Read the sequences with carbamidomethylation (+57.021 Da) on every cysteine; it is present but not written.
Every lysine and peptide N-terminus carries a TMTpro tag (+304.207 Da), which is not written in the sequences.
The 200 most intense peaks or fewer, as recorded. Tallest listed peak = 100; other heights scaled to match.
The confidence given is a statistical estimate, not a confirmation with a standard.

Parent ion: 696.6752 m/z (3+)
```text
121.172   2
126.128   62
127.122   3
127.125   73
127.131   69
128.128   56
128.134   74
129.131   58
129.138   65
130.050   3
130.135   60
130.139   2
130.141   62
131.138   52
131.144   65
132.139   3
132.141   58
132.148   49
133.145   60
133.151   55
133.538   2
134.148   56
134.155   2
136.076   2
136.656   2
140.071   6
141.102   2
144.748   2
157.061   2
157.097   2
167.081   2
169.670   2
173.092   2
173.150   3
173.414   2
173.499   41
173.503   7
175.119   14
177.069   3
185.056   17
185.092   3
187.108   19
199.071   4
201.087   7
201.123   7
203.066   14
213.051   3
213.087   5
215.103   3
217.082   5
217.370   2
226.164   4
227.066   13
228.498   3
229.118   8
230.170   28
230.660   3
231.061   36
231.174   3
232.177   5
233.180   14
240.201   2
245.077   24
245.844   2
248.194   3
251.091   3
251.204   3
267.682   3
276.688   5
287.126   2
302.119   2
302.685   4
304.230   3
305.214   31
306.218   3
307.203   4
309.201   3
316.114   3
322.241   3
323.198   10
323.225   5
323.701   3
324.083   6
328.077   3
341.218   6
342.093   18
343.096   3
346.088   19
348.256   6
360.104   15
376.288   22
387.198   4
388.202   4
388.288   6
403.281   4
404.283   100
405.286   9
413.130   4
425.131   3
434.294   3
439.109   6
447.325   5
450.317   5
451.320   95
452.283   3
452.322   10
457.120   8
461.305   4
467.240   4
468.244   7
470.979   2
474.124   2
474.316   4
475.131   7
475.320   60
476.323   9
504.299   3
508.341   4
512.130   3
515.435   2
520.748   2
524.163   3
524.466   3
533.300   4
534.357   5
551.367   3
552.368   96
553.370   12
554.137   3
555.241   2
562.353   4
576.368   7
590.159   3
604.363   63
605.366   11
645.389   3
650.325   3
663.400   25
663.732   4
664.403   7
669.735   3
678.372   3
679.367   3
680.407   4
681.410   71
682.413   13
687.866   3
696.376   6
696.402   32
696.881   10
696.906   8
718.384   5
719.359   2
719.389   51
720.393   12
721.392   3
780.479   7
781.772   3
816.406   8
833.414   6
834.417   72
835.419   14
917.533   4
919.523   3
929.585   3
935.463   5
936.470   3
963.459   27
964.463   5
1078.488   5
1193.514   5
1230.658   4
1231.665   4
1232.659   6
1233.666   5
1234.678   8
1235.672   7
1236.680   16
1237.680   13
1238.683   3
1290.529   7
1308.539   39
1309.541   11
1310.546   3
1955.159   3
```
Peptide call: VAEDDEDDDVETK, almost certain
Molecular formula: C74[13C]14H140N16[15N]4O37; Error: -0.1 ppm; Backbone bonds with an ion: 12 of 12
Annotated peaks:
  126.128 tag reporter
  127.122 tag reporter
  127.125 tag reporter
  127.131 tag reporter
  128.128 tag reporter
  128.134 tag reporter
  129.131 tag reporter
  129.138 tag reporter
  130.135 tag reporter
  130.139 tag reporter
  130.141 tag reporter
  131.138 tag reporter
  131.144 tag reporter
  132.139 tag reporter
  132.141 tag reporter
  132.148 tag reporter
  133.145 tag reporter
  133.151 tag reporter
  134.148 tag reporter
  134.155 tag reporter
  173.092 internal-AE-CO
  187.108 internal-DV-CO
  201.087 internal-AE
  201.123 internal-VE-CO
  203.066 internal-DD-CO
  215.103 internal-DV
  217.082 internal-ED-CO
  226.164 y1^2+
  227.066 internal-ED-H2O
  229.118 internal-VE
  231.061 internal-DD
  245.077 internal-ED
  267.682 y2-H2O^2+
  276.688 y2^2+
  305.214 whole tag
  306.218 whole tag 13C
  316.114 internal-AED
  342.093 internal-EDD-H2O
  343.096 internal-EDD-H2O 13C
  346.088 internal-DDD
  360.104 internal-EDD
  376.288 a1
  404.283 b1
  405.286 b1 13C
  434.294 y1-NH3
  447.325 a2
  451.320 y1
  452.322 y1 13C
  475.131 internal-DDED
  475.320 b2
  476.323 b2 13C
  534.357 y2-H2O
  552.368 y2
  553.370 y2 13C
  576.368 a3
  604.363 b3
  605.366 b3 13C
  663.400 y3-H2O
  664.403 y3-H2O 13C
  681.410 y3
  682.413 y3 13C
  719.389 b4
  720.393 b4 13C
  721.392 b4 13C2
  780.479 y4
  816.406 b5-H2O
  834.417 b5
  835.419 b5 13C
  935.463 a6
  936.470 a6 13C
  963.459 b6
  964.463 b6 13C
  1078.488 b7
  1193.514 b8
  1290.529 b9-H2O
  1308.539 b9
  1309.541 b9 13C
  1310.546 b9 13C2

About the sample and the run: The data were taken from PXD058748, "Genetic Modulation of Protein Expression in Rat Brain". The sample was taken from Rattus norvegicus. The sample: material: whole brain. Digest: trypsin. Run on Orbitrap Fusion, fragmented with HCD.